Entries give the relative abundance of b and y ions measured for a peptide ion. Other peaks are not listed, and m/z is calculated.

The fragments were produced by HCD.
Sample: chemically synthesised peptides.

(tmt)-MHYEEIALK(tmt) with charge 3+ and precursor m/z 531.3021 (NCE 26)
245.18   2% = y2²⁺; 249.64   1% = b2²⁺; 280.70   1% = y3²⁺; 331.17   5% = b3²⁺; 337.24   2% = y4²⁺; 361.21   1% = b1; 376.28   31% = y1; 395.69   26% = b4²⁺;
460.21   100% = b5²⁺; 489.36   42% = y2; 498.27   13% = b2; 516.75   32% = b6²⁺; 552.27   24% = b7²⁺; 560.40   57% = y3; 661.33   4% = b3; 673.48   12% = y4;
790.38   4% = b4; 802.52   8% = y5; 919.42   14% = b5; 931.57   2% = y6; 1032.50   2% = b6; 1103.54   2% = b7

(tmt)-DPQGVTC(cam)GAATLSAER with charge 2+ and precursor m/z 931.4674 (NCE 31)
175.12   17% = y1; 304.16   1% = y2; 345.20   100% = b1; 375.20   2% = y3; 442.25   2% = b2; 462.23   4% = y4; 570.31   9% = b3; 575.31   3% = y5;
627.33   8% = b4; 676.36   2% = y6; 726.40   13% = b5; 747.40   3% = y7; 759.37   16% = y15²⁺; 818.44   2% = y8; 827.45   4% = b6; 875.46   6% = y9;
987.48   2% = b7; 1035.49   4% = y10; 1044.50   1% = b8; 1115.54   2% = b9; 1136.54   9% = y11; 1186.57   2% = b10; 1235.60   1% = y12; 1292.63   5% = y13;
1517.74   11% = y15

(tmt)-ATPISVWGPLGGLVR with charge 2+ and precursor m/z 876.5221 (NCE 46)
175.12   49% = y1; 274.19   6% = y2; 301.21   100% = b1; 387.27   3% = y3; 402.26   61% = b2; 444.29   6% = y4; 499.31   3% = b3; 501.31   10% = y5;
612.39   18% = b4; 614.40   3% = y6; 699.42   33% = b5; 711.45   10% = y7; 768.47   20% = y8; 798.49   13% = b6; 954.55   15% = y9; 984.57   3% = b7;
1041.59   7% = b8; 1053.62   6% = y10; 1140.65   9% = y11; 1253.74   3% = y12; 1350.79   12% = y13

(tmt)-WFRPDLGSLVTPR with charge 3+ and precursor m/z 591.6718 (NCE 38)
175.12   18% = y1; 272.17   9% = y2; 360.21   24% = b3²⁺; 373.22   8% = y3; 416.25   17% = b1; 466.25   100% = b5²⁺; 472.29   14% = y4; 563.32   12% = b2;
585.37   8% = y5; 594.82   26% = b8²⁺; 651.36   47% = b9²⁺; 672.40   10% = y6; 679.38   8% = y12²⁺; 700.90   30% = b10²⁺; 729.43   49% = y7; 751.42   13% = b11²⁺;
799.95   9% = b12²⁺; 842.51   45% = y8; 957.54   5% = y9; 1054.59   22% = y10; 1301.72   6% = b9

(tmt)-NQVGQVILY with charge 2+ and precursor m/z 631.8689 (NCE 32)
182.08   12% = y1; 295.17   19% = y2; 472.27   10% = b2; 571.34   22% = b3; 628.36   10% = b4; 756.42   98% = b5; 855.49   100% = b6; 968.57   45% = b7;
1081.66   2% = b8

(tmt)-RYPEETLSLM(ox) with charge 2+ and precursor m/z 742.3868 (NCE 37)
166.05   74% = y1; 279.14   21% = y2; 366.17   3% = y3; 386.27   21% = b1; 452.74   36% = b5²⁺; 479.25   1% = y4; 503.26   59% = b6²⁺; 549.33   9% = b2;
559.81   56% = b7²⁺; 603.32   100% = b8²⁺; 659.86   20% = b9²⁺; 775.43   13% = b4; 904.47   23% = b5; 1005.52   29% = b6; 1118.60   14% = b7; 1205.64   28% = b8;
1318.72   3% = b9

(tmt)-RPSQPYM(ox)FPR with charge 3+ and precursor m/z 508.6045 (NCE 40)
175.12   65% = y1; 193.64   16% = b1²⁺; 210.12   3% = y3²⁺; 242.17   12% = b2²⁺; 272.17   35% = y2; 285.68   22% = b3²⁺; 349.71   66% = b4²⁺; 386.27   17% = b1;
398.24   56% = b5²⁺; 413.70   4% = y6²⁺; 419.24   30% = y3; 479.77   100% = b6²⁺; 566.28   8% = y4; 570.36   30% = b3; 626.82   1% = b8²⁺; 675.35   3% = b9²⁺;
698.41   23% = b4; 729.34   6% = y5; 826.39   10% = y6; 958.53   10% = b6; 1105.57   1% = b7

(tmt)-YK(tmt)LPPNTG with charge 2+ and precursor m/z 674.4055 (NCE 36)
177.09   8% = y2; 291.13   2% = y3; 388.18   32% = y4; 393.23   33% = b1; 480.82   20% = b4²⁺; 485.24   100% = y5; 586.37   24% = b6²⁺

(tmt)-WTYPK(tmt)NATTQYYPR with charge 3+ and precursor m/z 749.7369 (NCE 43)
175.12   97% = y1; 272.17   73% = y2; 416.25   100% = b1; 435.24   24% = y3; 517.30   98% = b2; 567.84   22% = b5²⁺; 598.30   22% = y4; 624.86   44% = b6²⁺;
660.38   18% = b7²⁺; 680.36   64% = b3; 710.90   13% = b8²⁺; 726.36   12% = y5; 761.43   22% = b9²⁺; 784.43   31% = y11²⁺; 827.40   16% = y6; 865.96   9% = y12²⁺;
928.45   10% = y7; 999.49   18% = y8; 1113.53   12% = y9